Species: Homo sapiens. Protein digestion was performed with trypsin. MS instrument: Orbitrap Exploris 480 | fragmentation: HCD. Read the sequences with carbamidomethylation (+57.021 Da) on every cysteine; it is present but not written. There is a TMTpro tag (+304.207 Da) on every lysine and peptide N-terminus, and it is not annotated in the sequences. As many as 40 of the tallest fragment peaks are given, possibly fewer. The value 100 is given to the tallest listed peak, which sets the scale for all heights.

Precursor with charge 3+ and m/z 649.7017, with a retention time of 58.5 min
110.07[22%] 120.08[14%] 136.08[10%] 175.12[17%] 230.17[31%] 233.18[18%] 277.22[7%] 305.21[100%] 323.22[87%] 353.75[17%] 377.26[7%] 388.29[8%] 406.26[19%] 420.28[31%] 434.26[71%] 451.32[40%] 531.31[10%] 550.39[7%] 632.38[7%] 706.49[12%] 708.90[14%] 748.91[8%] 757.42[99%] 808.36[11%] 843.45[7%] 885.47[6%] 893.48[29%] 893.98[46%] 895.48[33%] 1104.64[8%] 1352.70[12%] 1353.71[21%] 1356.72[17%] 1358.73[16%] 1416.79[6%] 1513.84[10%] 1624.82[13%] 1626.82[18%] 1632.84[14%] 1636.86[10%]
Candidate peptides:
* EPPQSPWDRVK (99%)
Mods: only the fixed ones | Explained intensity: 46% | Backbone bonds with an ion: 6 of 10 | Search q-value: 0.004 | Species: Homo sapiens | Residues whose order the peaks leave open: P3-S5, P6-D8
Fragment assignments:
110.07[22%](unassigned) 120.08[14%](unassigned) 136.08[10%](unassigned) 175.12[17%](unassigned) 230.17[31%](unassigned) 233.18[18%](unassigned) 277.22[7%](unassigned) 305.21[100%](cleaved tag) 323.22[87%](unassigned) 353.75[17%](y3++) 377.26[7%](unassigned) 388.29[8%](unassigned) 406.26[19%](a1) 420.28[31%](unassigned) 434.26[71%](b1) 451.32[40%](y1) 531.31[10%](b2) 550.39[7%](y2) 632.38[7%](unassigned) 706.49[12%](y3) 708.90[14%](y9++) 748.91[8%](y10-NH3++) 757.42[99%](y10++) 808.36[11%](unassigned) 843.45[7%](b5) 885.47[6%](unassigned) 893.48[29%](unassigned) 893.98[46%](unassigned) 895.48[33%](unassigned) 1104.64[8%](y6) 1352.70[12%](unassigned) 1353.71[21%](unassigned) 1356.72[17%](unassigned) 1358.73[16%](unassigned) 1416.79[6%](y9) 1513.84[10%](y10) 1624.82[13%](unassigned) 1626.82[18%](unassigned) 1632.84[14%](unassigned) 1636.86[10%](unassigned)